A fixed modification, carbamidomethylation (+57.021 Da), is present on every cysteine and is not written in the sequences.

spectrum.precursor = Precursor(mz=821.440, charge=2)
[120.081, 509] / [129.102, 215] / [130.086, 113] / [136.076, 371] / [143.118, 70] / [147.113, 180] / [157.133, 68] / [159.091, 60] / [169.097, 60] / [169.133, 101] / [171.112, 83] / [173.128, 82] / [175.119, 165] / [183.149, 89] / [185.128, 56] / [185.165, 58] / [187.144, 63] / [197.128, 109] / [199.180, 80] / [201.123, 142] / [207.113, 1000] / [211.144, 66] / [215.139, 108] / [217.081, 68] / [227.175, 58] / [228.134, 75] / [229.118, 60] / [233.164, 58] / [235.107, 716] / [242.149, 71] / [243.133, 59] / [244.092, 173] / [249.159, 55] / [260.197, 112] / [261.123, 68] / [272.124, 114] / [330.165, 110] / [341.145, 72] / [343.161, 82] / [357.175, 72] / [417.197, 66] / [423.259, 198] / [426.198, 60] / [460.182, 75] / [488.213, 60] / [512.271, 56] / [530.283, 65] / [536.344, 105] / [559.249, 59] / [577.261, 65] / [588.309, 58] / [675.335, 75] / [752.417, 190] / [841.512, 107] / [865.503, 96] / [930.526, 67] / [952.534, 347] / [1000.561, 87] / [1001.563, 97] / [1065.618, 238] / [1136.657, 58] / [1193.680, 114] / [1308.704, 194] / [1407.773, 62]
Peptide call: SFVDGAISISEIYLK
Estimated confidence: secure, 99%
Elemental formula: C76H120N16O24; Monoisotopic mass: 1640.8661 Da; Intensity explained: 74%; From protein: Fe-S cluster domain protein (Cthe_0335, A3DC94); Position in protein: 211-225; Organism: Acetivibrio thermocellus; Neutral mass: 1640.865 Da
Identified fragments: 120.081 -> F immonium, 129.102 -> y1-H2O, 130.086 -> y1-NH3, 136.076 -> Y immonium, 147.113 -> y1, 157.133 -> int. AI-CO, 173.128 -> int. IS-CO, 185.128 -> int. AI, 201.123 -> int. IS, 207.113 -> a2, 215.139 -> int. EI-CO, 217.081 -> int. SE, 235.107 -> b2, 242.149 -> int. GAI, 243.133 -> int. EI, 244.092 -> int. DGA, 260.197 -> y2, 272.124 -> int. VDG, 330.165 -> int. ISE, 343.161 -> int. VDGA, 357.175 -> int. DGAI, 417.197 -> int. SISE, 423.259 -> y3, 488.213 -> b5-H2O, 536.344 -> y4, 559.249 -> b6-H2O, 577.261 -> b6, 752.417 -> y6, 865.503 -> y7, 952.534 -> y8, 1065.618 -> y9, 1136.657 -> y10, 1193.680 -> y11, 1308.704 -> y12, 1407.773 -> y13

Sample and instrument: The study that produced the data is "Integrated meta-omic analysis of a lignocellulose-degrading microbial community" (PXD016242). Experimental condition: organism: SEM1b microbial consortium (Ruminiclostridium thermocellum, Coprothermobacter proteolyticus, Methanothermobacter thermautotrophicus and others); material: cells from culture; medium: spruce cellulose medium; time: 18 h. Proteolytic enzyme: trypsin. Fragment spectra were generated by HCD and measured on Q Exactive.